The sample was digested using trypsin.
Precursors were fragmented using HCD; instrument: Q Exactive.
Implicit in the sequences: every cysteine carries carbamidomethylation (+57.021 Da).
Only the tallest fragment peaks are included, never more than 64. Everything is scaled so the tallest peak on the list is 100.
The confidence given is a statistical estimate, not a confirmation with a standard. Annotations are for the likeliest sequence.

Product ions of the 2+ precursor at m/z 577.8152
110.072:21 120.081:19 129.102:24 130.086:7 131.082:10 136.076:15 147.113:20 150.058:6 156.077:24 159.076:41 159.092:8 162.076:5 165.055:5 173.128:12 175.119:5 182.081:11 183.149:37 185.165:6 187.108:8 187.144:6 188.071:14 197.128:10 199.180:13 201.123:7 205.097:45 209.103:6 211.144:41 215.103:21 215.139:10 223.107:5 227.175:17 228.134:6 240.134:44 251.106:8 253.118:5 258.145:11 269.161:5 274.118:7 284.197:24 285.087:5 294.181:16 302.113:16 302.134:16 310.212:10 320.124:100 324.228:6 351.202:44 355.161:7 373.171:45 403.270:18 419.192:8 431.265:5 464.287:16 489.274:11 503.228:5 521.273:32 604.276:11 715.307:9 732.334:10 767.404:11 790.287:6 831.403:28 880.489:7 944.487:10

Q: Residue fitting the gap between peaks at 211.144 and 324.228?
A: The peaks are 113.084 apart, matching leucine or isoleucine (L/I) with residue mass 113.084.

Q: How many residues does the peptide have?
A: It has 10 residues.

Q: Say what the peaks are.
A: 211.14 is b2, 183.15 is a2, 521.27 is y9++, 831.40 is y7, 156.08 is y1, 110.07 is imm H, 604.28 is y5, 489.27 is y9-CH4SO++, 767.40 is y7-CH4SO, 310.21 is internal-PIV, 732.33 is y6, 944.49 is y8, 715.31 is y6-NH3, 880.49 is y8-CH4SO, 324.23 is b3, 503.23 is y4, 269.16 is y2

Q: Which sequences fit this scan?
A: IPIVQTSM[+15.9949]LH
Reliability: near certain, 99%